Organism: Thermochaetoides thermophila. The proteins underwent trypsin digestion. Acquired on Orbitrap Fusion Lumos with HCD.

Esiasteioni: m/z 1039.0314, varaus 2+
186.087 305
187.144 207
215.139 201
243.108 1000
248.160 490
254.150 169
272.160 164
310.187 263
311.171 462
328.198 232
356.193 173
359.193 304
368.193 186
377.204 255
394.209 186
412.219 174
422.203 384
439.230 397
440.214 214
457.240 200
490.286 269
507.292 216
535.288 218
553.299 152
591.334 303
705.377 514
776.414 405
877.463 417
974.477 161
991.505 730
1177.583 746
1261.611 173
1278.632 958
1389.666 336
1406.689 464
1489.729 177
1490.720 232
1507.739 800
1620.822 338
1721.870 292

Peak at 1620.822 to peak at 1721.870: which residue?
The residue matching the gap of 101.048 is threonine (T), residue mass 101.048.

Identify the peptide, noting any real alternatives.
1) ANGLTLTQTWNTANTLETK (confidence 99%)

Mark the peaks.
243.108 (b3); 1278.632 (y11); 1507.739 (y13); 1177.583 (y10); 991.505 (y9); 705.377 (y6); 248.160 (y2); 1406.689 (y12); 877.463 (y8); 776.414 (y7); 439.230 (b5-H2O); 1620.822 (y14); 1389.666 (y12-NH3); 186.087 (b2); 359.193 (y3-H2O); 591.334 (y5); 1721.870 (y15); 490.286 (y4); 377.204 (y3); 1490.720 (y13-NH3); 328.198 (a4); 440.214 (b5-NH3); 187.144 (int(LT-CO)); 215.139 (int(LT)); 457.240 (b5); 1489.729 (y13-H2O); 356.193 (b4); 1261.611 (y11-NH3); 254.150 (int(GLT-H2O)); 272.160 (int(GLT)); 974.477 (y9-NH3); 553.299 (b6-NH3)